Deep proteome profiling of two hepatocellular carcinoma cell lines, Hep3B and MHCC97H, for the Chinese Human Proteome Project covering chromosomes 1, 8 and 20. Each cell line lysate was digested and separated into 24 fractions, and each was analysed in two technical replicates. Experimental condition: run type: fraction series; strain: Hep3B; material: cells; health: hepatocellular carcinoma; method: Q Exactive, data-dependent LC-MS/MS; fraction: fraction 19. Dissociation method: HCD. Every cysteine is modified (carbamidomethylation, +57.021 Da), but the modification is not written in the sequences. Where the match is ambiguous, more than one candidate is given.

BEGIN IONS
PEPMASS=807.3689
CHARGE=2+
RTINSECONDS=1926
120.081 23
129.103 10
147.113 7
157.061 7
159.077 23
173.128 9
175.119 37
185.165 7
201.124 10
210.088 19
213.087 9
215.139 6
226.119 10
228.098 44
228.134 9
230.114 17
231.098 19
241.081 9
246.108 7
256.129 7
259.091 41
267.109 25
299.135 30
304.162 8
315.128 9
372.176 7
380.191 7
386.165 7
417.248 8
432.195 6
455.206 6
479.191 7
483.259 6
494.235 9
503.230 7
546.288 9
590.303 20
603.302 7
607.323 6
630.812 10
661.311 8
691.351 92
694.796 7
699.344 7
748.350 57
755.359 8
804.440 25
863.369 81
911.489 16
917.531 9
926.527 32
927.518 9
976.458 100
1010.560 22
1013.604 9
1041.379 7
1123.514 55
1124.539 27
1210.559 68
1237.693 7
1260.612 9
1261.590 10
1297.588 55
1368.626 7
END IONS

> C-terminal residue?
R, that is, arginine.

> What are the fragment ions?
175.119 [y1 +R], 304.162 [y2 +E], 417.248 [y3 +L], 546.288 [y4 +E], 661.311 [y5 +D], 748.350 [y6 +S], 863.369 [y7 +D], 432.195 [y7^2], 976.458 [y8 +L], 1210.559 [y10 +SF], 1297.588 [y11 +S], 1368.626 [y12 +A], 159.077 [b2 +AS], 246.108 [b3 +S], 228.098 [b3-18], 299.135 [b4-18], 386.165 [b5-18], 372.176 [int. ELE], 120.081 [F immonium]

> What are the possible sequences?
ASSASSFLDSDELER
Est. probability: 99%

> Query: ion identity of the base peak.
The peak at m/z 976.458 belongs to y8, i.e. the last 8 residues (LDSDELER), charge 1+.

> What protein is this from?
RNA-binding protein 39 (RBM39, Q14498), residues 332 to 346.